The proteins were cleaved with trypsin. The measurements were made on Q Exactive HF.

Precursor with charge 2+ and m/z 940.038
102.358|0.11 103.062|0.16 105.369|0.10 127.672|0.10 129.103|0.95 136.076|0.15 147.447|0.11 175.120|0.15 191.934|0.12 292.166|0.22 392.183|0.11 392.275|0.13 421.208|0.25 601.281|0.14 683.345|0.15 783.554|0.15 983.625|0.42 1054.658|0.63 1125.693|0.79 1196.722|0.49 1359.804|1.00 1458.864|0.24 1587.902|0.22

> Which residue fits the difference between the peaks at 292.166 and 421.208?
It works out to 129.042, which fits glutamate (E) (residue mass 129.043).

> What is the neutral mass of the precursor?
Neutral mass: 1878.061 Da; formula: (m/z − 1.00728) × 2.

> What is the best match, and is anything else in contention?
YKEVYAAAAEVLGLILR
Probability correct: 99%

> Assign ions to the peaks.
136.076 -> immonium Y; 175.120 -> y1+; 292.166 -> b2+; 392.183 -> int EVY; 421.208 -> b3+; 683.345 -> b5+; 783.554 -> y7+; 983.625 -> y9+; 1054.658 -> y10+; 1125.693 -> y11+; 1196.722 -> y12+; 1359.804 -> y13+; 1458.864 -> y14+; 1587.902 -> y15+

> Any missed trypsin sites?
1, on the C-terminal side of K2.